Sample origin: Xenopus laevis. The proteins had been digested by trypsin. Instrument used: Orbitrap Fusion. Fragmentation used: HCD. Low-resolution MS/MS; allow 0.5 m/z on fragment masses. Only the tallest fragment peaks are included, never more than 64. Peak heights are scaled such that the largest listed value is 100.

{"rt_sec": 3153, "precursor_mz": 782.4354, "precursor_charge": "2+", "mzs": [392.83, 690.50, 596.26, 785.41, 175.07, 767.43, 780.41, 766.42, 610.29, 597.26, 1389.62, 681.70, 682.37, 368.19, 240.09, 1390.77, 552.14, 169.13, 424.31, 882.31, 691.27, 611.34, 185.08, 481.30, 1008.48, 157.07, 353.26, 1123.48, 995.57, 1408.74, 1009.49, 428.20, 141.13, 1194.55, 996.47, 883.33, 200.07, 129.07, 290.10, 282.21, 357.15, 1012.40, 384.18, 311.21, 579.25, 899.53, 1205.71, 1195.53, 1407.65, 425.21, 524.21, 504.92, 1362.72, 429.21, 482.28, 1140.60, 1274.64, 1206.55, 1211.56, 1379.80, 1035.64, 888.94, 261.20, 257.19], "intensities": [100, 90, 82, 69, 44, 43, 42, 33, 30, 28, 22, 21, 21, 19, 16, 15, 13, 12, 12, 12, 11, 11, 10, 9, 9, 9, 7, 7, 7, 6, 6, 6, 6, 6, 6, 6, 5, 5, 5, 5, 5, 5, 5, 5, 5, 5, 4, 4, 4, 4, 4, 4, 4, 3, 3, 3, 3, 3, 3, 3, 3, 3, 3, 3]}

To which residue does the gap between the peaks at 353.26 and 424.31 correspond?
The spacing of 71.05 matches alanine (A), whose residue mass is 71.04.

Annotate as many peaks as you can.
175.07 y1, 290.10 y2, 899.53 y7, 1012.40 y8, 1140.60 y9, 1211.56 y10, 1379.80 y12, 690.50 y12^2, 185.08 b2, 282.21 b3, 353.26 b4, 424.31 b5, 552.14 b6, 780.41 b8, 1274.64 b12, 1389.62 b13, 428.20 y3-H2O, 766.42 y6-H2O, 767.43 y6-NH3, 882.31 y7-NH3, 995.57 y8-NH3, 1123.48 y9-NH3, 1194.55 y10-NH3, 1362.72 y12-NH3, 524.21 a6, 157.07 a2 or y1-H2O, 425.21 b5 13C, 883.33 y7-NH3 13C, 1195.53 y10-NH3 13C, 1390.77 b13 13C

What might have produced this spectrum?
IAPAAQLDPQLRDR
Est. probability: 99%

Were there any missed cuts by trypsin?
Yes, 1; the enzyme did not cut after R12.

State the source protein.
Pyruvate carboxylase (LOC108715122, A0A1L8GCZ4), residues 277 to 290.